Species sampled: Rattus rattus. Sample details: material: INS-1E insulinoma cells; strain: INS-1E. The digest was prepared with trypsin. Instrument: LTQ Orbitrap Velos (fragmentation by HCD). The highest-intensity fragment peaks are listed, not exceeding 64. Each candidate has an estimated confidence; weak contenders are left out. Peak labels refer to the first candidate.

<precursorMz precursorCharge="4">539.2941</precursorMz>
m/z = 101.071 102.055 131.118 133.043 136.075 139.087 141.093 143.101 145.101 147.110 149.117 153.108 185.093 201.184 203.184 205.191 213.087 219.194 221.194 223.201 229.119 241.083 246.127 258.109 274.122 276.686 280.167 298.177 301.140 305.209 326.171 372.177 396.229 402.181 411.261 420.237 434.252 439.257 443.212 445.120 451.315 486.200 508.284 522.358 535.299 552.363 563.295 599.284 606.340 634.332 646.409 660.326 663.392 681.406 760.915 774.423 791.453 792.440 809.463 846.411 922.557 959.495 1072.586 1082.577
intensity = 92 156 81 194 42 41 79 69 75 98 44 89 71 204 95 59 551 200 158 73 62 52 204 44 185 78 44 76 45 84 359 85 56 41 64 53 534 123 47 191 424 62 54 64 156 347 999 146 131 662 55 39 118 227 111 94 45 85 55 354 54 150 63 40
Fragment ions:
y1 +K[+304.2054] 451.315
y2 +T 552.363
y2(2+) 276.686
y3 +E 681.406
y4 +Q 809.463
y6 +C[+57.0215]L 1082.577
y10(2+) 760.915
b1 +[+304.2054]-E 434.252
b2 +E 563.295
b3 +A 634.332
b5 +PD 846.411
b6 +I 959.495
b7 +L 1072.586
y3-18 663.392
y4-18 791.453
y4-17 792.440
y4-18(2+) 396.229
a2 535.299
a3 606.340
int(PD-28) 185.093
int(PD) 213.087
int(DI) 229.119
int(LC[+57.0215]-28) 246.127
int(QE) 258.109
int(LC[+57.0215]) 274.122
int(PDI) 326.171
int(C[+57.0215]LQ) 402.181
int(PDIL) 439.257
int(PDILC[+57.0215]) 599.284
immonium Q 101.071
immonium E 102.055
immonium C(cam) 133.043
intact tag 305.209
Potential peptides:
  [+304.2054]-EEAPDILC[+57.0215]LQETK[+304.2054] (0.99)
Modifications: an iTRAQ 8-plex tag on the N-terminus, carbamidomethylation on C8 and an iTRAQ 8-plex tag on K13; Matched intensity: 74%; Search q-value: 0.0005; Protein match: DNA repair nuclease/redox regulator APEX1 (Apex1, P43138)